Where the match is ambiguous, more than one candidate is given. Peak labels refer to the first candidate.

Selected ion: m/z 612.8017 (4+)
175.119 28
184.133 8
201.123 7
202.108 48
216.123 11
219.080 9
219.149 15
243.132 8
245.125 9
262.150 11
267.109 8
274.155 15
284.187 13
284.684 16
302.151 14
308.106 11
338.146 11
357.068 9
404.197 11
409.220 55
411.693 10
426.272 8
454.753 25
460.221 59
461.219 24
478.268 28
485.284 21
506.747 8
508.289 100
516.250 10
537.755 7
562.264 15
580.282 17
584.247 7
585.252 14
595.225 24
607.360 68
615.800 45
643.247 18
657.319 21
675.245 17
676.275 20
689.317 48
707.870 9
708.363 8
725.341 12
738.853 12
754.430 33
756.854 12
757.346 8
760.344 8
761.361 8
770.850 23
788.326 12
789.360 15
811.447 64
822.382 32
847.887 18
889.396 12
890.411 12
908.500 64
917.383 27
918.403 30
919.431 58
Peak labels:
508.29 → y4
607.36 → y5
908.50 → y8
811.45 → y7
409.22 → y3
689.32 → b13++
615.80 → b12++
754.43 → y6
175.12 → y1
454.75 → y8++
770.85 → b14++
847.89 → b16++
580.28 → b11++
302.15 → int PGF
262.15 → y2
219.08 → int AM[Oxidation]
245.13 → y2-NH3
506.75 → b10++
Possible identities:
1. GVGM[Oxidation]GKDHTLFAM[Oxidation]YPGFVVFSR (prob. 99%)
PTMs: oxidation on M4 and oxidation on M13
Backbone bonds with an ion: 12 of 21
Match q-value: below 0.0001
Observed mass: 2447.178 Da
Residues the ladder does not order: G1-L10

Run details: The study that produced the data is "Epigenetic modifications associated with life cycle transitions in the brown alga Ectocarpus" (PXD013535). The sample is from Ectocarpus siliculosus. Sample details: strain: Ec32; material: histones from isolated nuclei; extract: acid-extracted histones, SDS-PAGE gel band, protease digest. Digested with trypsin. Acquired on Q Exactive HF-X with HCD.